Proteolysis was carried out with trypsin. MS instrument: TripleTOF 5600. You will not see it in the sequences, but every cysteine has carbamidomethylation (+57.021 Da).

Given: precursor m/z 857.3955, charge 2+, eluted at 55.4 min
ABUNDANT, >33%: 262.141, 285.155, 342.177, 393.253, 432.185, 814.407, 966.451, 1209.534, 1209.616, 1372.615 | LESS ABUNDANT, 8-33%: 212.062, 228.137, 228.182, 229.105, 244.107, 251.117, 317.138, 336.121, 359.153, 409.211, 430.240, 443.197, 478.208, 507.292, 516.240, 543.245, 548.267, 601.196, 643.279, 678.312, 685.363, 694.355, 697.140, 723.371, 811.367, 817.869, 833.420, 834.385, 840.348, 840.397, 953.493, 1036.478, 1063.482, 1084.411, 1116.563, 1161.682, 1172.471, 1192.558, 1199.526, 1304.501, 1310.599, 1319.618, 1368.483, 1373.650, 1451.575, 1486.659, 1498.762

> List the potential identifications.
INNYGWDQSENFVK (confidence 0.99)

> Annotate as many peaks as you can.
228.137 is b2 | 342.177 is b3 | 393.253 is y3 | 507.292 is y4 | 723.371 is y6 | 833.420 is y7-H2O | 966.451 is y8 | 1372.615 is y11 | 1451.575 is b12-NH3 | 1486.659 is y12

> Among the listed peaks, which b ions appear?
b2 and b3.

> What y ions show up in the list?
y3, y4, y6, y8, y11 and y12.